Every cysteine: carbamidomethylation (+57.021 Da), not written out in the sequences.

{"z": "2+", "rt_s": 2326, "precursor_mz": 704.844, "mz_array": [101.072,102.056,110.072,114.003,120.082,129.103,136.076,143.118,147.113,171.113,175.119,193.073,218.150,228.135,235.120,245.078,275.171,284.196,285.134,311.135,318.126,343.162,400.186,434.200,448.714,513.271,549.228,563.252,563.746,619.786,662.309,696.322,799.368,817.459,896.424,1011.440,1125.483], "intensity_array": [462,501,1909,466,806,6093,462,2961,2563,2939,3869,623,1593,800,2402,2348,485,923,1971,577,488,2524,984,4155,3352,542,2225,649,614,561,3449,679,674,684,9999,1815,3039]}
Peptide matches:
- GLINDPHLDGSDR: 99%
Modifications: none; Chemical formula: C58H93N19O22; Monoisotopic mass: 1407.6743 Da; Source protein: Phospho-2-dehydro-3-deoxyheptonate aldolase (Pden_4791, A1BBF8); Location: 119-131; Residues the ladder does not order: G1-L2, G10-D12
Labelled peaks:
- 175.119: y1
- 434.200: y4
- 549.228: y5
- 662.309: y6
- 799.368: y7
- 400.186: y7++
- 896.424: y8
- 448.714: y8++
- 1011.440: y9
- 1125.483: y10
- 563.252: y10++
- 619.786: y11++
- 171.113: b2
- 284.196: b3
- 513.271: b5
- 143.118: a2
- 696.322: precursor-NH3++
- 228.135: internal IN
- 235.120: internal PH
- 343.162: internal IND
- 110.072: imm H

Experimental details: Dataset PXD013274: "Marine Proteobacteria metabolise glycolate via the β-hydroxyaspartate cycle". Organism of origin: Paracoccus denitrificans PD1222. Sample conditions: strain: PD1222; material: cells; time: mid-exponential phase; extract: SDS lysate, tryptic peptides (SP3). enzyme=trypsin. Data acquired on Q Exactive.